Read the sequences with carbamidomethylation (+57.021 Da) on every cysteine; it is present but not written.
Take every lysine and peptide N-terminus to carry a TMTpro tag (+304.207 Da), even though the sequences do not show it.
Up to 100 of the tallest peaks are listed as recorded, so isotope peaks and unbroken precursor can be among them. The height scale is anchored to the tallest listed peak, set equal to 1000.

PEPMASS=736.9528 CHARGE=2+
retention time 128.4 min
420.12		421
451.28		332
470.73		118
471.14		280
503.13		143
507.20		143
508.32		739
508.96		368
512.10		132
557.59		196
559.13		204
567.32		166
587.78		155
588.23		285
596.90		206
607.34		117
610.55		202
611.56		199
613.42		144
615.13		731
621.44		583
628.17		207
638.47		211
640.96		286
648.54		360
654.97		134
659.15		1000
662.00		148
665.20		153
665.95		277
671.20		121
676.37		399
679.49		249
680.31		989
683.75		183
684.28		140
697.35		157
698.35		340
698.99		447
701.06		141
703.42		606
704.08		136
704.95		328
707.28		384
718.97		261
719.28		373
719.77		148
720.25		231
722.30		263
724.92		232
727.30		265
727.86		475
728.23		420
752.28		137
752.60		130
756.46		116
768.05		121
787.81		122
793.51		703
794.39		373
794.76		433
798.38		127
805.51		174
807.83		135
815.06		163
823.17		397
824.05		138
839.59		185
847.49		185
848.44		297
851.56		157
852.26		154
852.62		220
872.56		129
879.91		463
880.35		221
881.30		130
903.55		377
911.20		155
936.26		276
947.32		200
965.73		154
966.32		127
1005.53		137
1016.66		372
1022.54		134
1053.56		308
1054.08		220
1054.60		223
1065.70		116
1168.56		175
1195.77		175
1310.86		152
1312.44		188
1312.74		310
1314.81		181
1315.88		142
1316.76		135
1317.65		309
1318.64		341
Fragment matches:
451.28: y1 +K
508.32: y2 +G
621.44: y3 +L
722.30: y4 +T
793.51: y5 +A
1053.56: y7 +FI
420.12: b1 +D
567.32: b2 +F
680.31: b3 +I
1022.54: b7
727.86: p-H2O 2+
794.39: y5 isotope
Sequences that fit:
1. DFIATLGK (confidence 0.99)
Theoretical neutral mass: 1471.8896 Da; Precursor mass error: +1.0 ppm; Bond coverage: 7 of 7; Residues the ladder does not order: none

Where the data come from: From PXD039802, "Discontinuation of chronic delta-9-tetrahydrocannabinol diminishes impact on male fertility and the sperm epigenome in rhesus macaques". Sample origin: Macaca mulatta. Seminal fluid proteins digested on S-Trap micro with trypsin, labelled with TMTpro 18-plex in two plexes with pooled references; 2D reversed-phase fractionation (20 fractions), 140-min LC, Orbitrap Fusion SPS-MS3. Conditions of this sample: run type: fraction series; material: seminal fluid; mixed conditions: pre-THC, moderate THC, heavy THC and post-discontinuation samples plus pooled reference. enzyme=trypsin. Mass spectrometer: Orbitrap Fusion. The fragment scans are low resolution (about ±0.5 m/z).